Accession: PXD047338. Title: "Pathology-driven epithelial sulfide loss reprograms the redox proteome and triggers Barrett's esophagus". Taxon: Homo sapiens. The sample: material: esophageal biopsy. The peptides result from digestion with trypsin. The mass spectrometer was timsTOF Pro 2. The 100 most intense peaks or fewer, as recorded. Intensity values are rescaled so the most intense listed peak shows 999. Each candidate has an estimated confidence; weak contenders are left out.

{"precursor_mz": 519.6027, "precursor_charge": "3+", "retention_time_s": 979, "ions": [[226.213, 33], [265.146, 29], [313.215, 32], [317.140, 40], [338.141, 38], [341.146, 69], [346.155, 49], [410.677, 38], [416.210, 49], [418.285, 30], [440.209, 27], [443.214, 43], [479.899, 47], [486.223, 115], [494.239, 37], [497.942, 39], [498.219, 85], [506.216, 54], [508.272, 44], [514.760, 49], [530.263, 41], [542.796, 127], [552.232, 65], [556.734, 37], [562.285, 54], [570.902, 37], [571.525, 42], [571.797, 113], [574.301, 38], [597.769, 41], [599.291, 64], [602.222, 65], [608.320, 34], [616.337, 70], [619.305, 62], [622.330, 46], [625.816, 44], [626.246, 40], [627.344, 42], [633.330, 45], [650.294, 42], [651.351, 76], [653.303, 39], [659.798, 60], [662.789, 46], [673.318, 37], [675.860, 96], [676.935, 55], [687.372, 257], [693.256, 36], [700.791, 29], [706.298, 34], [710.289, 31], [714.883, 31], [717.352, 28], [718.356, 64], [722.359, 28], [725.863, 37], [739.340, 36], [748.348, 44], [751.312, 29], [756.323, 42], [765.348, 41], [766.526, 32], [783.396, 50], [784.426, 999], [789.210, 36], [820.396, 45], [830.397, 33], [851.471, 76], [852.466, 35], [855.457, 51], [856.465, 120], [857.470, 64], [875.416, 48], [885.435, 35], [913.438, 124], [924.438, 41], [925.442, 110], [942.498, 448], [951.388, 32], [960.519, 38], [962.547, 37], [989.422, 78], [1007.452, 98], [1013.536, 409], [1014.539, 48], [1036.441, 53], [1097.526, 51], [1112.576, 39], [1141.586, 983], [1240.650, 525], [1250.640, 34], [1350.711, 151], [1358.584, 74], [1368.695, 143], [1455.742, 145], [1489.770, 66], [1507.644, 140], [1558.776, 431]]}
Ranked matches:
* TSQVGAASAPAKESPR: 99%
Modifications: none | Chemical formula: C64H109N21O24 | Theoretical neutral mass: 1555.7954 Da | Precursor mass error: -5.9 ppm | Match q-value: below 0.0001 | Taxon: Homo sapiens
Assigned peaks: 784.426 y7, 1141.586 y12, 1240.650 y13, 942.498 y9, 1013.536 y10, 687.372 y6, 1350.711 y14-H2O, 1455.742 y15, 1368.695 y14, 675.860 y14-H2O 2+, 616.337 y5, 562.285 y12-H2O 2+, 855.457 y8, 416.210 b4, 1014.539 y10 M+1, 924.438 b11-NH3, 317.140 b3